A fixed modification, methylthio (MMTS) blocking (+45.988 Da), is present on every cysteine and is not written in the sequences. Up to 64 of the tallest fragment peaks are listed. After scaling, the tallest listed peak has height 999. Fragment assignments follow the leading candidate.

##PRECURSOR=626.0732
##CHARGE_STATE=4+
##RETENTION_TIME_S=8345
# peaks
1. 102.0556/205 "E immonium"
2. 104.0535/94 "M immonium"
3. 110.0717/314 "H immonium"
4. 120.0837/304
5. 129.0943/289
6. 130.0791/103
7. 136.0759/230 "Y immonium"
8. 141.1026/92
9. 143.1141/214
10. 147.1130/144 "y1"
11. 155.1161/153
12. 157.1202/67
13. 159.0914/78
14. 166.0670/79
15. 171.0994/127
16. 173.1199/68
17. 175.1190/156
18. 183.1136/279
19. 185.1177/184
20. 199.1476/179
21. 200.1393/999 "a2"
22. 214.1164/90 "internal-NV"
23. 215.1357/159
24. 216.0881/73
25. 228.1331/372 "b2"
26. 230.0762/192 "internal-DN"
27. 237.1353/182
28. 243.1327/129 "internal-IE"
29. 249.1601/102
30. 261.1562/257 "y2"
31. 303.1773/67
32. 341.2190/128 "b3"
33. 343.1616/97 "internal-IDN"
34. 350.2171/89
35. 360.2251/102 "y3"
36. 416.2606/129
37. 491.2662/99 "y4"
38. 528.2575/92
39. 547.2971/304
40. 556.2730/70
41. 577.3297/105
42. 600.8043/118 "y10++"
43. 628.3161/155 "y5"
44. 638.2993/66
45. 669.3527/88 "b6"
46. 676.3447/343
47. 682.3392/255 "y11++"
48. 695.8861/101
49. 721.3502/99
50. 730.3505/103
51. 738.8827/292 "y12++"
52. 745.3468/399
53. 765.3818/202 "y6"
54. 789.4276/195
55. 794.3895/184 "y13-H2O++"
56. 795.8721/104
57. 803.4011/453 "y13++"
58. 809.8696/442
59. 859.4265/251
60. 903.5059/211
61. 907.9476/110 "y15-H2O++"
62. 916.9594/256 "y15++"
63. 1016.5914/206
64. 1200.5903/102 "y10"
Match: NLIDNVNIELYNALHHHMVNK (firm)
Modified residues: none; Formula: C110H173N33O32S; Backbone bonds with an ion: 13 of 20; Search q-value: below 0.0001; Observed mass: 2500.264 Da

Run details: In terms of species, the sample is from Gallus gallus. The sample: strain: specific-pathogen-free White Leghorn; material: spleen; time: 4 days post-infection. Enzyme: trypsin. Instrument of acquisition: Q Exactive.